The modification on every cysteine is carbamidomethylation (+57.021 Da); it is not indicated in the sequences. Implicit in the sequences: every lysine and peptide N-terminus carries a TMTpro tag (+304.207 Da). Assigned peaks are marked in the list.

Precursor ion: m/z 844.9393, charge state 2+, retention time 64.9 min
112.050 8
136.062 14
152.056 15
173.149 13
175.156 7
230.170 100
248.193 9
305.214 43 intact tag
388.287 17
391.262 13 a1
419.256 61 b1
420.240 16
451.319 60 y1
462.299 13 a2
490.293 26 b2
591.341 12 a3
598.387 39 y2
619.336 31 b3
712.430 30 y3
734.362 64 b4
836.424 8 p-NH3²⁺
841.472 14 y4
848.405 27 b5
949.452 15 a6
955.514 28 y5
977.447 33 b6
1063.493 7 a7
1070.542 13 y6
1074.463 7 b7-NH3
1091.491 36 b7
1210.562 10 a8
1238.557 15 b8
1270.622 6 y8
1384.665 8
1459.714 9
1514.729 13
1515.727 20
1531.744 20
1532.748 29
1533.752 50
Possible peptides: {"NAEDNENFK": 0.99}
Mods: only the fixed ones
Theoretical neutral mass: 1687.8663 Da
Matched intensity: 64%
Source protein: CXXC motif containing zinc binding protein (CZIB, Q9NWV4)
Position in protein: 87-95
Protein's organism: Homo sapiens
Neutral mass: 1687.864 Da
Termini: one end was not made by the enzyme

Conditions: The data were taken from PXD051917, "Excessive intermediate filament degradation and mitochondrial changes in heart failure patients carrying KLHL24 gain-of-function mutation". Species of origin: Homo sapiens. Enzyme used for proteolysis: trypsin. For these measurements the instrument was Orbitrap Exploris 480 and fragmentation was done by HCD.